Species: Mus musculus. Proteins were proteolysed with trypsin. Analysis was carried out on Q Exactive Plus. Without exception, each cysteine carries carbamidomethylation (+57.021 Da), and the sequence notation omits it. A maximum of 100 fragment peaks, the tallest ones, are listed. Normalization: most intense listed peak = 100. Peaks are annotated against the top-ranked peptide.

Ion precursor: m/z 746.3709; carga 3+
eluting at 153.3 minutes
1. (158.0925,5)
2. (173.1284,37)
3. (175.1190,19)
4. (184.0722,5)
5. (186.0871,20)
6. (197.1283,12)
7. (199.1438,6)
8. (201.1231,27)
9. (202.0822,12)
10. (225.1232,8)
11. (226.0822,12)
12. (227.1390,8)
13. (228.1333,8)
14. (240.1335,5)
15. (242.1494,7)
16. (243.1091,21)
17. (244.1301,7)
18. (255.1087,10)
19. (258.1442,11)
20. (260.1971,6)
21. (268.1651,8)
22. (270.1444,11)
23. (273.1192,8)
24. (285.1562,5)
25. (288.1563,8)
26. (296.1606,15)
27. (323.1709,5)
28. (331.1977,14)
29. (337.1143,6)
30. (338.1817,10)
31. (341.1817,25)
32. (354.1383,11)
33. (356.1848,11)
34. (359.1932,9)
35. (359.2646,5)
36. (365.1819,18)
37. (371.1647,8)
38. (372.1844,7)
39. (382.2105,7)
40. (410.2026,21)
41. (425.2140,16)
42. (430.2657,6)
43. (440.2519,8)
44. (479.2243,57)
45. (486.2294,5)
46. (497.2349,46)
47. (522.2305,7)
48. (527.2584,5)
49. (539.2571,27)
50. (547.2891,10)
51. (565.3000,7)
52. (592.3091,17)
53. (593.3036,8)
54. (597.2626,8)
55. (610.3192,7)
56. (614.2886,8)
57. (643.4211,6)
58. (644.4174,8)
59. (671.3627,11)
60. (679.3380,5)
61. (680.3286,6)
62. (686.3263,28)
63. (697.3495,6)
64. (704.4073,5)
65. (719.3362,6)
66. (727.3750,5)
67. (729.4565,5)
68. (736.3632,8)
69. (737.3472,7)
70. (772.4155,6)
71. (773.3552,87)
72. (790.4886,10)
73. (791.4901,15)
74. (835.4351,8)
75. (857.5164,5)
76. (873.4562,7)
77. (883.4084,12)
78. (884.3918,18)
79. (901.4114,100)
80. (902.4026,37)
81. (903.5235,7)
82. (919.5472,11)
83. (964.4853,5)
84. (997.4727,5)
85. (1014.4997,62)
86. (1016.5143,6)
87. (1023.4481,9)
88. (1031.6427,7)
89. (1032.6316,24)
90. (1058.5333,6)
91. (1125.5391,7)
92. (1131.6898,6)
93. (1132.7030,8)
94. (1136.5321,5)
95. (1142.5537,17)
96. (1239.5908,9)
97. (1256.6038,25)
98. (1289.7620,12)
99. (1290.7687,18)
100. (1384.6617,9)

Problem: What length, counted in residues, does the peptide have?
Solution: Number of residues: 20.

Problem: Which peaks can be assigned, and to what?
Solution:
901.4114  y7
773.3552  y6
1014.4997  y8
479.2243  b5-18
497.2349  b5
173.1284  internal SL-28
686.3263  y5
201.1231  internal SL
539.2571  y4
1256.6038  y10
243.1091  internal QN
410.2026  b4
186.0871  internal AN
175.1190  y1
884.3918  y7-17
1142.5537  y9
592.3091  b6-18
425.2140  y3
296.1606  b3
202.0822  internal NS
197.1283  a2
883.4084  y7-18
258.1442  internal LSG
270.1444  internal SLS-18
255.1087  internal ANS-18
338.1817  y2
1384.6617  y11
288.1563  internal SLS
268.1651  a3
228.1333  internal VQ
273.1192  internal ANS
371.1647  internal QNQ
835.4351  b9-18
225.1232  b2
736.3632  b8-18
242.1494  internal QL
382.2105  a4
737.3472  b8-17
244.1301  internal SGV
522.2305  y4-17
1125.5391  y9-17
372.1844  internal SGVQ
610.3192  b6
680.3286  b7-17
697.3495  b7
997.4727  y8-17
240.1335  internal LSG-18
285.1562  internal GVQ
679.3380  b7-18
158.0925  y1-17
184.0722  internal NS-18

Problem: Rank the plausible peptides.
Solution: [-17.0265]-QLANSLSGVQNQLQSFNSYR
Conf.: almost certain
Could also be: none

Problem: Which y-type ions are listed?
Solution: y1, y2, y3, y4, y5, y6, y7, y8, y9, y10 and y11.

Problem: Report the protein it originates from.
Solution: Spectrin beta chain (Sptbn2, Q68FG2), residues 332 to 351.

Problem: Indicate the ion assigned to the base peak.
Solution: The m/z 901.4114 peak is y7, meaning the last 7 residues (QSFNSYR), charge 1+.

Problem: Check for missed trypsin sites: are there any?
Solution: No, none.